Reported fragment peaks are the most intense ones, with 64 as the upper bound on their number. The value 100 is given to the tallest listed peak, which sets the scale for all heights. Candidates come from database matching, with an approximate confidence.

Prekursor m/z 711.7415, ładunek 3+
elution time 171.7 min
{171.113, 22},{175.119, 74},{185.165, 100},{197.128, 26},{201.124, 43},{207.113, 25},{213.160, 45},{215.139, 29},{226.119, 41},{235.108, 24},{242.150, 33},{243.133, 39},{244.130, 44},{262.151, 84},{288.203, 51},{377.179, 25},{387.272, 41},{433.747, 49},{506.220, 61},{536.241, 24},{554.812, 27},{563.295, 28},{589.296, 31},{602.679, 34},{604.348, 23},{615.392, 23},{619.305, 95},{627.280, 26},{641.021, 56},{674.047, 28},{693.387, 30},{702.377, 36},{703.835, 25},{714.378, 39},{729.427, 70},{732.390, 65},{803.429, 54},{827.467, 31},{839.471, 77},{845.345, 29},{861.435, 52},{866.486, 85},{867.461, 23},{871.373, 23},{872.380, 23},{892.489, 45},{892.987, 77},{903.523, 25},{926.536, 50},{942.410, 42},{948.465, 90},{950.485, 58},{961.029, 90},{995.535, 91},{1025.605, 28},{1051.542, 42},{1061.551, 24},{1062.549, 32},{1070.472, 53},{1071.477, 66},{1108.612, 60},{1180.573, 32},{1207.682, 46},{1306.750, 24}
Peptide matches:
  LVDKGNSIVVIEHNLDVIR - high
Modifications: none | Calculated mass: 2132.1954 Da | Mass error: +3.4 ppm | Share of listed intensity explained: 44% | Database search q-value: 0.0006 | Neutral mass: 2132.203 Da
Fragment assignments:
* 175.119 = y1
* 185.165 = a2
* 213.160 = b2
* 288.203 = y2
* 387.272 = y3
* 433.747 = y7^2+
* 554.812 = y9^2+
* 602.679 = y16^3+
* 604.348 = y10^2+
* 615.392 = y5
* 641.021 = y17^3+
* 674.047 = y18^3+
* 714.378 = b7
* 729.427 = y6
* 827.467 = b8
* 839.471 = y15^2+
* 866.486 = y7
* 903.523 = y16^2+
* 926.536 = b9
* 961.029 = y17^2+
* 995.535 = y8
* 1025.605 = b10
* 1108.612 = y9
* 1207.682 = y10
* 1306.750 = y11

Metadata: Sample details: organism: Synechococcus; treatment: cyanophage infection. The digest was prepared with trypsin. Measured on Q Exactive (HCD).